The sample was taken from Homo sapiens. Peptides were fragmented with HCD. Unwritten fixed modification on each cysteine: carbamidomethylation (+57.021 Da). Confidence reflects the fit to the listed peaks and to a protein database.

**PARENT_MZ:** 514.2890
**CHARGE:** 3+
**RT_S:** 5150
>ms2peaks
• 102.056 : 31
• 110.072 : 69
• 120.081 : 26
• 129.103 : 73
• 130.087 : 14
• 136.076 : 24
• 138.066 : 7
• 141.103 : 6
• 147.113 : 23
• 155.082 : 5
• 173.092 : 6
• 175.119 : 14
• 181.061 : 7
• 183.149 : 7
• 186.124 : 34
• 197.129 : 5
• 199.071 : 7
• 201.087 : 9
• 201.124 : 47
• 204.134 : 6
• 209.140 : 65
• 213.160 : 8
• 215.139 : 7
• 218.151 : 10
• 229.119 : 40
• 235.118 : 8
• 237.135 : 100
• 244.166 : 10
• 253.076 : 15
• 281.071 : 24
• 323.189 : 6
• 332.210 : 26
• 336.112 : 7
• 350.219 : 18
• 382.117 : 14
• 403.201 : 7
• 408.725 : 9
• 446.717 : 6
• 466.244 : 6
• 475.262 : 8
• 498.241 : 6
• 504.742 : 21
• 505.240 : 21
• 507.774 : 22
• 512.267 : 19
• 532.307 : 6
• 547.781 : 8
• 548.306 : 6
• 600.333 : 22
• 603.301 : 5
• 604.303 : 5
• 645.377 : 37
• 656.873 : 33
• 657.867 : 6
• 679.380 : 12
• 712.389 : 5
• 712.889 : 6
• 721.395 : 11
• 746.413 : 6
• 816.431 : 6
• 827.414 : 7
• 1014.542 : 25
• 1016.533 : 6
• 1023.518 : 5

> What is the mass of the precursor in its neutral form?
1539.845 Da = 3 × (m/z − 1.00728).

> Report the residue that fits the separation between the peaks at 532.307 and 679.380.
The gap is 147.073, which matches phenylalanine (F), residue mass 147.068.

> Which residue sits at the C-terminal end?
That is lysine (K).

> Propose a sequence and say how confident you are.
VELGKPTHFTVNAK (0.99)

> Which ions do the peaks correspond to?
y1 (147.113), y2 (218.151), y5 (532.307), y6 (679.380), y7 (816.431), y7²⁺ (408.725), y9 (1014.542), y9²⁺ (507.774), y11²⁺ (600.333), y12²⁺ (656.873), y13²⁺ (721.395), b2 (229.119), y1-H2O (129.103), y1-NH3 (130.087), y13-H2O²⁺ (712.389), y13-NH3²⁺ (712.889), a2 (201.124), imm. E (102.056), imm. H (110.072), imm. F (120.081)

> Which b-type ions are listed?
b2.